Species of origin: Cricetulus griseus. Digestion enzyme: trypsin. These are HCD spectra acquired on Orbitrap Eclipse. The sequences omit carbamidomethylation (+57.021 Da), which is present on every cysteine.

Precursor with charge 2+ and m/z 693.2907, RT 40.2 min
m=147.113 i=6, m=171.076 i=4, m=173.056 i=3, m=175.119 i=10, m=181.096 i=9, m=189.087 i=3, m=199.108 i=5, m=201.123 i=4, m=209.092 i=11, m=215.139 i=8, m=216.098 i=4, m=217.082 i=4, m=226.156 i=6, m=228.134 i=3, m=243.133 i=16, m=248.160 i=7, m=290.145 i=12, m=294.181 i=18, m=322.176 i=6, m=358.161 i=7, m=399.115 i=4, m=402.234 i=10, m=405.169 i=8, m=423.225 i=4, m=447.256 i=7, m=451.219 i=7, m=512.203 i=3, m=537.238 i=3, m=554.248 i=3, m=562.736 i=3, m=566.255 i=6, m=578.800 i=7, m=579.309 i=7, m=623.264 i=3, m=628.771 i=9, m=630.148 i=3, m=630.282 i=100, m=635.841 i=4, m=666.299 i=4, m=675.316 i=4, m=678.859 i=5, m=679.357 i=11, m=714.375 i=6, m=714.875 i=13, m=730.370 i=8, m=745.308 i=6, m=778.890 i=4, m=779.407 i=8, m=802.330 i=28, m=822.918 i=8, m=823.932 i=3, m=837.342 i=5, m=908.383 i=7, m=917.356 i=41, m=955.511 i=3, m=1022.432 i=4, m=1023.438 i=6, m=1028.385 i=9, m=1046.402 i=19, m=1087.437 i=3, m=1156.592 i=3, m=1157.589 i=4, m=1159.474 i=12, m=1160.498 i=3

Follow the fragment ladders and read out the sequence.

With a charge of 2+, the precursor at m/z 693.2907 amounts to 1384.567 Da as a neutral molecule.

We read the y series from the C-terminus, starting from water plus a proton (19.018):
y1 175.119: +156.101 = R
y2 290.145: +115.026 = D
y3 405.169: +115.024 = D
y5 630.282: +225.113 = possibly P + Q (order not shown)
y6 745.308: +115.026 = D
y7 802.330: +57.022 = G
y8 917.356: +115.026 = D
y9 1046.402: +129.046 = E
y10 1159.474: +113.072 = L/I
Gap between the last y ion and the whole peptide (MH+): 226.10 = possibly E + P (order not shown)

That gives <gap 226.10>LEDGD<gap 225.113>DDR; these steps do not settle the rest. Mass does not tell L from I, so L stands for either.

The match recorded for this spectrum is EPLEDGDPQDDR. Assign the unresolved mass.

EP weighs 226.095, for the gap of 226.10.
PQ weighs 225.111, for the gap of 225.113.
Its calculated mass is 1384.574 Da, and the precursor gives 1384.567.

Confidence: 99%
Annotated peaks:
175.119: y(1)
199.108: a(2)
209.092: b(2)-H2O
215.139: LE-CO internal
243.133: LE internal
290.145: y(2)
322.176: b(3)-H2O
358.161: LED internal
405.169: y(3)
451.219: b(4)-H2O
623.264: b(6)-H2O
628.771: y(11)++
630.282: y(5)
745.308: y(6)
802.330: y(7)
917.356: y(8)
1028.385: y(9)-H2O
1046.402: y(9)
1159.474: y(10)
Probable second peptide in the scan: GDLNHQGDANTSEASLGSGPKPADAQTK (4+), giving y(1) 147.113, b(2) 173.056, y(2) 248.160, y(4) 447.256, b(5) 537.238, y(7) 730.370, b(8) 837.342, b(9) 908.383, y(9) 955.511, b(10) 1022.432, y(12) 1156.592